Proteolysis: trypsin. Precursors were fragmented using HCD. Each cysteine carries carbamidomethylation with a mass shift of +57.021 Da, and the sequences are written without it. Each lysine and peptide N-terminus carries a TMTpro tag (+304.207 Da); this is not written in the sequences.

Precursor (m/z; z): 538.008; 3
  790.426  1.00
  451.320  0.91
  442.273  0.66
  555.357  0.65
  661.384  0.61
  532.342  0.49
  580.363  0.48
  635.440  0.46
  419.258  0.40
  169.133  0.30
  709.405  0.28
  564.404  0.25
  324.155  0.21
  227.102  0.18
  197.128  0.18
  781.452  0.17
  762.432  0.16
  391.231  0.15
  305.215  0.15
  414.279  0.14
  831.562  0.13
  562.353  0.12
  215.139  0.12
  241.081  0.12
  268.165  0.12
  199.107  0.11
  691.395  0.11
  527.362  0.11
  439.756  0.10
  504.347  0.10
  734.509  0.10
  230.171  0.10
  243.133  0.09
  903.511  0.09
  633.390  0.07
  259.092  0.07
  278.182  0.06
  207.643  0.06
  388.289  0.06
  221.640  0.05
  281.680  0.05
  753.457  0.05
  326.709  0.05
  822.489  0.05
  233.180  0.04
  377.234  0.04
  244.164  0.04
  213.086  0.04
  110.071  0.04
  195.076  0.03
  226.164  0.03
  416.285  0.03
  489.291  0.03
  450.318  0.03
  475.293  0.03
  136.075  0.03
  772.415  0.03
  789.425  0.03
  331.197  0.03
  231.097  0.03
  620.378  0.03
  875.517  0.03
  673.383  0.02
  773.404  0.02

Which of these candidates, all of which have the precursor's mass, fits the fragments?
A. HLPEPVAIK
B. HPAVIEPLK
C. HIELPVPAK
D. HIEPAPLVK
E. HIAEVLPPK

A.

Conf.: 99%
Assignments: 110.071 (imm(H)) | 169.133 (PV-CO internal) | 197.128 (PV internal) | 199.107 (PE-CO internal) | 221.640 (b1++) | 226.164 (y1++) | 227.102 (PE internal) | 268.165 (PVA internal) | 278.182 (b2++) | 305.215 (whole tag) | 324.155 (PEP internal) | 326.709 (b3++) | 391.231 (b4++) | 414.279 (a1+) | 416.285 (y5++) | 439.756 (b5++) | 442.273 (b1+) | 451.320 (y1+) | 489.291 (b6++) | 527.362 (a2+) | 555.357 (b2+) | 564.404 (y2+) | 635.440 (y3+) | 734.509 (y4+) | 753.457 (a4+) | 781.452 (b4+) | 831.562 (y5+)